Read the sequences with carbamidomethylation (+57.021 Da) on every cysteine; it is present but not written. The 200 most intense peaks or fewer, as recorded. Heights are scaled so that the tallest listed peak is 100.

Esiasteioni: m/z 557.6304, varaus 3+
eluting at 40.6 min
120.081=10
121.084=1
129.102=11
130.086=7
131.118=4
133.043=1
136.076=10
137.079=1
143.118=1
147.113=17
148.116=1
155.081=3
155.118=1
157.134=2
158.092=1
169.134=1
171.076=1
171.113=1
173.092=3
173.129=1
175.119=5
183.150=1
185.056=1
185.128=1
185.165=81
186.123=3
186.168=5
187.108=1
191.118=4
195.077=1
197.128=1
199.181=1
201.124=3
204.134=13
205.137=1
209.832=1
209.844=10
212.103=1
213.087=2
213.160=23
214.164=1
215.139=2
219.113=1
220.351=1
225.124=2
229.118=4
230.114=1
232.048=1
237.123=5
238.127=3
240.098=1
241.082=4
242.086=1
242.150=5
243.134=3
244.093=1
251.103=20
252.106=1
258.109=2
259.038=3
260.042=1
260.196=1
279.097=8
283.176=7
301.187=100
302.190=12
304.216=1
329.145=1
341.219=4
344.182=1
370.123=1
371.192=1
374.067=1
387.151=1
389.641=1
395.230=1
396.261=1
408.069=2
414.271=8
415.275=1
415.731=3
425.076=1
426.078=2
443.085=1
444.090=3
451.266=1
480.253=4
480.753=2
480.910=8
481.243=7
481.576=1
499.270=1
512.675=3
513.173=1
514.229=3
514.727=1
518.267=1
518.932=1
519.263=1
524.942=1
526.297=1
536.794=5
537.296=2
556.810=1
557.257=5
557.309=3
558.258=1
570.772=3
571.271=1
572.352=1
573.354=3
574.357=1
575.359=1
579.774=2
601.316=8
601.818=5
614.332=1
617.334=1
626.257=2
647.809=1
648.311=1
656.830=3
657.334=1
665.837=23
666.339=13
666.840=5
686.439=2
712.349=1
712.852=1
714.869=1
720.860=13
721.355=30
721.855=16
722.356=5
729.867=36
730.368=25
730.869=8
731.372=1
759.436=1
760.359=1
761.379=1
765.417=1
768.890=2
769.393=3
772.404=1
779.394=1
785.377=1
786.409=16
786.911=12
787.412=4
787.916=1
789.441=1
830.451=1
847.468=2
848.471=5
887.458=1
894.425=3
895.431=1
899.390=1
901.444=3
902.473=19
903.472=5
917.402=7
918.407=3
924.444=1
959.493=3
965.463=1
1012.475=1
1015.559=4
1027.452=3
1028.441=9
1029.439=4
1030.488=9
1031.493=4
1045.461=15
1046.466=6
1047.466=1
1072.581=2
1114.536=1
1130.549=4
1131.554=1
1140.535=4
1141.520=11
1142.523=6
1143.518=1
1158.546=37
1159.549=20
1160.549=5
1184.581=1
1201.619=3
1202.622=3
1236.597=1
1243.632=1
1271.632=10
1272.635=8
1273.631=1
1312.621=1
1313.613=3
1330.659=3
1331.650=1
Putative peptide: VLQEELERMEIPGK
ID confidence: very high
Modified residues: none
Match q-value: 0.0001
Source protein: Nucleoid-associated protein slr1847 (slr1847, P73057)
Assigned peaks: y1-18 = 129.102; y1-17 = 130.086; y1 = 147.113; y1 iso1 = 148.116; int PG = 155.081; a2 = 185.165; y2-18 = 186.123; a2 iso1 = 186.168; y2-17 = 187.108; y2 = 204.134; y2 iso1 = 205.137; b2 = 213.160; b2 iso1 = 214.164; int EL-28 = 215.139; int EL-18 = 225.124; int QE-28 = 230.114; int QE-18 = 240.098; int LQ = 242.150; int EL = 243.134; int QE = 258.109; y3-18 = 283.176; y3 = 301.187; y3 iso1 = 302.190; b3 = 341.219; int LQE = 371.192; int QEE = 387.151; y4-18 = 396.261; y4 = 414.271; y4 iso1 = 415.275; y7^2+ = 415.731; y8^2+ = 480.253; y8^2+ iso1 = 480.753; b8^2+ = 499.270; y9^2+ = 536.794; y9^2+ iso1 = 537.296; y10^2+ = 601.316; y10^2+ iso1 = 601.818; y11-18^2+ = 656.830; y11-18^2+ iso1 = 657.334; y11^2+ = 665.837; y11^2+ iso1 = 666.339; y11^2+ iso2 = 666.840; y12-18^2+ = 720.860; y12-17^2+ = 721.355; y12-17^2+ iso1 = 721.855; y12-17^2+ iso2 = 722.356; y12^2+ = 729.867; y12^2+ iso1 = 730.368; y12^2+ iso2 = 730.869; y12^2+ iso3 = 731.372; y13^2+ = 786.409; y13^2+ iso1 = 786.911; y13^2+ iso2 = 787.412; y13^2+ iso3 = 787.916; y7 = 830.451; y8 = 959.493; y9 = 1072.581; y10 = 1201.619; y10 iso1 = 1202.622; y11 = 1330.659

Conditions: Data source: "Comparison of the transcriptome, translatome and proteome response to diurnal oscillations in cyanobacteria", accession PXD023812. Sampled organism(s): Synechocystis sp. PCC 6803 substr. GT-I. Experimental condition: strain: PCC 6803 substrain GT-I; material: cells; medium: BG-11; setting: turbidostat photobioreactor, artificial day-night light regime, 7% CO2. Digestion was done with trypsin. Instrument used: Q Exactive HF. Fragmentation used: HCD.